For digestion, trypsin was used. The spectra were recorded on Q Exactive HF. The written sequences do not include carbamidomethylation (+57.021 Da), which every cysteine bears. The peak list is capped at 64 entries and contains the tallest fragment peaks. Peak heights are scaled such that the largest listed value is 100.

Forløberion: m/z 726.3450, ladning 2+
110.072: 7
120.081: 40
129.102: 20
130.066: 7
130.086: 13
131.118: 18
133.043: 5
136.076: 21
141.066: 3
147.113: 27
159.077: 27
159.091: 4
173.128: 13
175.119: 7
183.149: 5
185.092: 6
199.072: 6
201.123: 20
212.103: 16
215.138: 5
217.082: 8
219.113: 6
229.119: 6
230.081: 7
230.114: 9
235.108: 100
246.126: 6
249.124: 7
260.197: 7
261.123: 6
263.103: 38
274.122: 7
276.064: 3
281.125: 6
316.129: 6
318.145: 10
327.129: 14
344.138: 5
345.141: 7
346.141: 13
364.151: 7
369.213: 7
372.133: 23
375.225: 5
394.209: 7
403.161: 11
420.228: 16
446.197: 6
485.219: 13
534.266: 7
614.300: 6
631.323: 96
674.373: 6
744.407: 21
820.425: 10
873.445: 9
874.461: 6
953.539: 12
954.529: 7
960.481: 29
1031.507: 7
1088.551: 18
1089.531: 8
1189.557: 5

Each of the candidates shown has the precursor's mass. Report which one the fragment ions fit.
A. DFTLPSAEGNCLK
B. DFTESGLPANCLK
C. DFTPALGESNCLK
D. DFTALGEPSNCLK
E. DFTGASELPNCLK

Choice E (DFTGASELPNCLK).

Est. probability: 0.99
Annotated peaks: 235.108 [a2], 631.323 [y5], 120.081 [imm(F)], 263.103 [b2], 960.481 [y8], 159.077 [int TG], 147.113 [y1], 372.133 [int PNC], 744.407 [y6], 129.102 [y1-H2O], 212.103 [int PN], 420.228 [y3], 346.141 [b3-H2O], 485.219 [int LPNC], 130.086 [y1-NH3], 403.161 [b4-H2O], 873.445 [y7], 230.114 [int TGA], 217.082 [int SE], 260.197 [y2], 274.122 [int CL], 534.266 [y4], 345.141 [int GASE], 364.151 [b3], 249.124 [int FT], 199.072 [int SE-H2O], 614.300 [y5-NH3], 246.126 [int CL-CO], 133.043 [imm(C(cam))], 141.066 [int TG-H2O]